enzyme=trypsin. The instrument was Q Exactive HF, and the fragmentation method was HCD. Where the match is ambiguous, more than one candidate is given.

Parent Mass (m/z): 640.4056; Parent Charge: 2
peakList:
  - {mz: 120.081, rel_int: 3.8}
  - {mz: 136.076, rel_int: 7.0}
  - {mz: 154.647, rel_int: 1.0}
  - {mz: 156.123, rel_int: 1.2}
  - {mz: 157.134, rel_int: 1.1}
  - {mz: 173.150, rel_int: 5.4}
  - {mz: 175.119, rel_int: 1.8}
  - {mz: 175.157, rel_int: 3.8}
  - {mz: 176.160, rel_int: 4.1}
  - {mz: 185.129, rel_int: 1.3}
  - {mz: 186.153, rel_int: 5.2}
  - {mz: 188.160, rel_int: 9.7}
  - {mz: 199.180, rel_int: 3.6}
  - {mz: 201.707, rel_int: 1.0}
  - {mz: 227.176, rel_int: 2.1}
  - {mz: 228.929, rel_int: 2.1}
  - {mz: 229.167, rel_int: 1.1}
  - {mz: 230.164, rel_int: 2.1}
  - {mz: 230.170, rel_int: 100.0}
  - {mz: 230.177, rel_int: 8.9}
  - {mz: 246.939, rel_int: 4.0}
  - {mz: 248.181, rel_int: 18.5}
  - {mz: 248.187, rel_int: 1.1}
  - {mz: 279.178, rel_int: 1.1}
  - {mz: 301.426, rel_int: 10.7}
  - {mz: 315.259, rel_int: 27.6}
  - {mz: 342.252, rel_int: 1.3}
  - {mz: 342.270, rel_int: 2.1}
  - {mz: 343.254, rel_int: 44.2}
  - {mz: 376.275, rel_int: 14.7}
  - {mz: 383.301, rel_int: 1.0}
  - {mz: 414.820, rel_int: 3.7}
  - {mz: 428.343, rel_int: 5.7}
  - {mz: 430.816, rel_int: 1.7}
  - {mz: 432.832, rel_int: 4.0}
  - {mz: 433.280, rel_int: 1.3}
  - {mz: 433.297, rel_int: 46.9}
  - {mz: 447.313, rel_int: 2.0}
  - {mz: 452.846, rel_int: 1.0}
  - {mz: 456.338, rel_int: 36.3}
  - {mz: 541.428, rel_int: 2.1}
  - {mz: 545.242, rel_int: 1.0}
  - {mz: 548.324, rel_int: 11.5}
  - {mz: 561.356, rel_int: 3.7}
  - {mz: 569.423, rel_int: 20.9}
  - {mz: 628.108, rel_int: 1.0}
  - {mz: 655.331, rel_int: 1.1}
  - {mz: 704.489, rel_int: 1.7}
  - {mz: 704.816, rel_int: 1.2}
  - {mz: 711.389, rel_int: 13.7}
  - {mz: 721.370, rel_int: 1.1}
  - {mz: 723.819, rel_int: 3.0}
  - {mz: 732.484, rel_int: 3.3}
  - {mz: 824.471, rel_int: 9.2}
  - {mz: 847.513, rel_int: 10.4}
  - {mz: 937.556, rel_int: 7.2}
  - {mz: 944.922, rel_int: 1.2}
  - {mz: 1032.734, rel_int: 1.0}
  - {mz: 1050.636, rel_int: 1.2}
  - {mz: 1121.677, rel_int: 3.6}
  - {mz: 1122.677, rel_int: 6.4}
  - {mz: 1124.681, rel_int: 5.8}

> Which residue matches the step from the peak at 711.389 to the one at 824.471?
The match is leucine or isoleucine (L/I): gap 113.082, residue mass 113.084.

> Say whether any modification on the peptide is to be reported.
Yes, this peptide has a TMT 6/10/11-plex tag on the N-terminus and a TMT 6/10/11-plex tag on K7.

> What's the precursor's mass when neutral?
Computed: 1278.797 Da. Method: (m/z − 1.00728) × 2.

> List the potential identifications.
(+229.16)-LLLYDGK(+229.16)
Match probability: 0.99

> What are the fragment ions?
tag ion 230.170
y2 433.297
b1 343.254
b2 456.338
a1 315.259
b3 569.423
y1 376.275
y4 711.389
y3 548.324
b5 847.513
y5 824.471
y6 937.556
imm. Y 136.076
a2 428.343
int(LL-CO) 199.180
b4 732.484
int(LL) 227.176
a3 541.428
a4 704.489

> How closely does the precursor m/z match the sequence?
The deviation from the calculated m/z of 640.4049 is +1.0 ppm.